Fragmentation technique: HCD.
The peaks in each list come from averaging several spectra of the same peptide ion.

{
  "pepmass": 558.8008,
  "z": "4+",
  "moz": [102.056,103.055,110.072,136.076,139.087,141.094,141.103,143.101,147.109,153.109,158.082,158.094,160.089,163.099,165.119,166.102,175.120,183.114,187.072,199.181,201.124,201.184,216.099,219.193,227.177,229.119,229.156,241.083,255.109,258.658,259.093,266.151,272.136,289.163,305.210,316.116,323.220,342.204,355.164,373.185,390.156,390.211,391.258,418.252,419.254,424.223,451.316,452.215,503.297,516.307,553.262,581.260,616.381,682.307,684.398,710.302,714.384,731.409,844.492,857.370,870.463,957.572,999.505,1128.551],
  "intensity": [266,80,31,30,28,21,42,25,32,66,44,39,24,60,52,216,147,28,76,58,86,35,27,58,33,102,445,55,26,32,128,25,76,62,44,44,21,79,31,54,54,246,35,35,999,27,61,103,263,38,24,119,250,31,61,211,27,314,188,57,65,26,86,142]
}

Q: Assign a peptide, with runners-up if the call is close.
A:
- (itraq8)-NPPAGEEEFLLDLLTNR (99%)

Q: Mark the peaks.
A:
b1	419.254
y6	731.409
immonium E	102.056
y4	503.297
y5	616.381
y3	390.211
y7	844.492
y1	175.120
b8	1128.551
internal-EE	259.093
internal-PPAGEE	581.260
internal-PPAGE	452.215
internal-LD	229.119
b7	999.505
internal-LD-CO	201.124
internal-LLD	342.204
y2-NH3	272.136
internal-GE	187.072
b6	870.463
y2	289.163
b4	684.398
internal-LL-CO	199.181
internal-EE-H2O	241.083
y3-NH3	373.185
internal-GEE	316.116
whole tag	305.210
y1-NH3	158.094
b2	516.307
a1	391.258
internal-LL	227.177
internal-PAGE	355.164
y6-NH3	714.384
internal-TN	216.099
y8	957.572
internal-PPA	266.151

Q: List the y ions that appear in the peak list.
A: y1, y2, y3, y4, y5, y6, y7 and y8.